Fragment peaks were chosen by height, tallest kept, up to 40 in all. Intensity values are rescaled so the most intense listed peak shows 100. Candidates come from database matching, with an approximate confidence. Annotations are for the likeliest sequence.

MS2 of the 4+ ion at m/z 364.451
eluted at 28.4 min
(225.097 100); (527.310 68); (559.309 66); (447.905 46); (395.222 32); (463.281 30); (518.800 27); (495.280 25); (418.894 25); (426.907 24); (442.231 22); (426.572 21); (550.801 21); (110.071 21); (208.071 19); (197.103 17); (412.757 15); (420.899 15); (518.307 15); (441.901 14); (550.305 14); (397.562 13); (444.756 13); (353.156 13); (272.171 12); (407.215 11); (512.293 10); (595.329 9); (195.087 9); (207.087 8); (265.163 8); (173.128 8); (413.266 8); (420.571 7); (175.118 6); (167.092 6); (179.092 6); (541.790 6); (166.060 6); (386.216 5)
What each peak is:
y1: 175.12
y2: 272.17
y4++: 265.16
y6++: 395.22
y7++: 444.76
y8++: 495.28
y9++: 559.31
y10+++: 418.89
y11+++: 447.91
y4-NH3: 512.29
y6-H2O++: 386.22
y7-CH4SO++: 412.76
y8-CH4SO++: 463.28
y9-CH4SO++: 527.31
y9-H2O++: 550.31
y9-NH3++: 550.80
a2: 173.13
int. SHQ: 353.16
imm(H): 110.07
Best match: LSHQTVLM(+15.99)TRPR
Confidence: 99%
PTMs: oxidation on M8
Monoisotopic mass: 1453.7824 Da
Bonds covered: 9 of 11
Protein: Kelch-like protein 28 (KLHL28, Q9NXS3)
Location: 268-279
Measured neutral mass: 1453.775 Da
Order not shown by the fragments: L7-M8, T9-R10

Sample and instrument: Derived from Homo sapiens. Proteins were subjected to digestion with trypsin. Fragmentation technique: HCD.